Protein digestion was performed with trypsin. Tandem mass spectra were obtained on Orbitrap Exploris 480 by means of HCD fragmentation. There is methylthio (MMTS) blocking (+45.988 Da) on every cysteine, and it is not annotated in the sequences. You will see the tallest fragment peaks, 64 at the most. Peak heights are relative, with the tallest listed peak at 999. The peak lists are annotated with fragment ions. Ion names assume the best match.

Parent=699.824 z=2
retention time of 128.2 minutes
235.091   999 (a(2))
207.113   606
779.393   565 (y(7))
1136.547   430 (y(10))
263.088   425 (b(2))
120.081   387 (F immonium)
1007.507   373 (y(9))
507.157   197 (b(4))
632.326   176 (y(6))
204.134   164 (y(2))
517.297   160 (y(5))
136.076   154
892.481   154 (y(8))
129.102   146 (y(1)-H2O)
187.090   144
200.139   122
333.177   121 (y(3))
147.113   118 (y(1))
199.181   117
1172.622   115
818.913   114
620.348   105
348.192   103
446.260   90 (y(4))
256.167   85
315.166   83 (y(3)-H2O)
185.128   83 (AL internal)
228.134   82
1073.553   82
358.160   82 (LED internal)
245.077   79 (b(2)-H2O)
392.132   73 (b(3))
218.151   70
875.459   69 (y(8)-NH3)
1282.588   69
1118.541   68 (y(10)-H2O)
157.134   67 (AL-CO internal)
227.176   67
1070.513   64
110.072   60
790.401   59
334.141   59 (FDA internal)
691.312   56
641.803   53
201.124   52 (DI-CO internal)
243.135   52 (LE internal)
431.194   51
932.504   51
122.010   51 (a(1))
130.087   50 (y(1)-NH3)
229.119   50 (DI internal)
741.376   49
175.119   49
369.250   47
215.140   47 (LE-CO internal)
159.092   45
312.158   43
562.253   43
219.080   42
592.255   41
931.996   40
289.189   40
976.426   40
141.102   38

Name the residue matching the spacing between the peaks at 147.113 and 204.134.
A difference of 57.021 is observed; it matches glycine (G), residue mass 57.021.

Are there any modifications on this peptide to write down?
No, none.

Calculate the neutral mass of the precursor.
1397.633 Da; that is (m/z − 1.00728) times 2.

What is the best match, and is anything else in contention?
CLEDIFDALEGK, very strong

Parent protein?
Carnitine O-palmitoyltransferase 2, mitochondrial (Cpt2, P18886), residues 643 to 654.

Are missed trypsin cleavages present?
Missed cleavages: none.

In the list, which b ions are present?
b2, b3 and b4.